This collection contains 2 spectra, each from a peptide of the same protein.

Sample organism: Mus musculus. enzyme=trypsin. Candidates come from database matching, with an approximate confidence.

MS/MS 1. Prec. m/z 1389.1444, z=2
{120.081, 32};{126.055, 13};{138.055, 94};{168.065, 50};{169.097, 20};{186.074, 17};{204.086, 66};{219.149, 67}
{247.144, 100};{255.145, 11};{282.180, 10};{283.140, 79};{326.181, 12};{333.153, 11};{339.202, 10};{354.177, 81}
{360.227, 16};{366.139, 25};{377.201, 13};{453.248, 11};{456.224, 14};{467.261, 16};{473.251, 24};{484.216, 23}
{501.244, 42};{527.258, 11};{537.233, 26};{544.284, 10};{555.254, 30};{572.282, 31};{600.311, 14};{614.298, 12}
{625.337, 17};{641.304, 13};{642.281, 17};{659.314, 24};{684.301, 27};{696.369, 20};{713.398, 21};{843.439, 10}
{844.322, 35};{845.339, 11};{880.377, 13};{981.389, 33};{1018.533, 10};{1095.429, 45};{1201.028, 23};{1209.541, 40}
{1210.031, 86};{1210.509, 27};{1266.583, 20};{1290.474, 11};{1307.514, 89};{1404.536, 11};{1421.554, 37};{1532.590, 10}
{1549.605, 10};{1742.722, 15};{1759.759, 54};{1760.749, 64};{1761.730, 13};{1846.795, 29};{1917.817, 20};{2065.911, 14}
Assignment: FVLPANAFASPLQNPDNHC[Carbamidomethyl]FC[Carbamidomethyl]TEK
ID confidence: 99%
Labelled peaks: 120.081 Imm-F, 169.097 int(PA), 219.149 a2, 247.144 b2, 282.180 int(LPA), 283.140 int(PAN), 333.153 int(NAF), 339.202 int(PLQ), 354.177 int(PANA), 360.227 b3, 377.201 y3, 501.244 int(PANAF), 537.233 y4, 572.282 int(PANAFA), 625.337 b6-NH3, 684.301 y5, 696.369 b7-NH3, 713.398 b7, 843.439 b8-NH3, 844.322 y6, 880.377 y14^2, 981.389 y7, 1018.533 b10, 1095.429 y8, 1209.541 y21^2, 1290.474 y10-NH3, 1307.514 y10, 1404.536 y11-NH3, 1421.554 y11, 1532.590 y12-NH3, 1549.605 y12, 1742.722 y14-NH3, 1759.759 y14, 1760.749 y14 isotope, 1846.795 y15, 1917.817 y16

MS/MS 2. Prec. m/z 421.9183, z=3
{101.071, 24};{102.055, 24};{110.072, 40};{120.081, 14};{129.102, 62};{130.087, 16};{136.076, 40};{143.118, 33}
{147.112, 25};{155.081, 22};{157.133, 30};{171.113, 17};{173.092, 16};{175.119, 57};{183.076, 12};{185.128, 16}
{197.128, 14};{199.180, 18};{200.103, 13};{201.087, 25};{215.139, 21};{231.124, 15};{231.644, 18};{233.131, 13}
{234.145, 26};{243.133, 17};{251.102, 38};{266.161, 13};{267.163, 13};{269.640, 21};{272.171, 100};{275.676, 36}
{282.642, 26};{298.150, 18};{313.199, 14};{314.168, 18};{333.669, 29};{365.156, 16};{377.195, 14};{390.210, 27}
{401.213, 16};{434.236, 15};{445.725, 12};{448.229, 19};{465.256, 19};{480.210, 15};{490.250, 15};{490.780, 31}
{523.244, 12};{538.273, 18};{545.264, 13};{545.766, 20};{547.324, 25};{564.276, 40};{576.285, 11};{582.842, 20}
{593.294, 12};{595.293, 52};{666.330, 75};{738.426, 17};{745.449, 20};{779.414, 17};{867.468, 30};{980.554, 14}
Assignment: VAIIESYKGKR
ID confidence: 99%
Labelled peaks: 102.055 Imm-E, 136.076 Imm-Y, 143.118 a2, 171.113 b2, 175.119 y1, 434.236 y7^2, 490.780 y8^2, 547.324 y9^2, 582.842 y10^2, 738.426 y6, 867.468 y7, 980.554 y8

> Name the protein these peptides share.
Platelet glycoprotein 4 (Cd36, Q08857).

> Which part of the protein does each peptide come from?
VAIIESYKGKR (224-234), FVLPANAFASPLQNPDNHCFCTEK (293-316).

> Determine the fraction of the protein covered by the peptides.
7% of the sequence (35 out of 472 residues).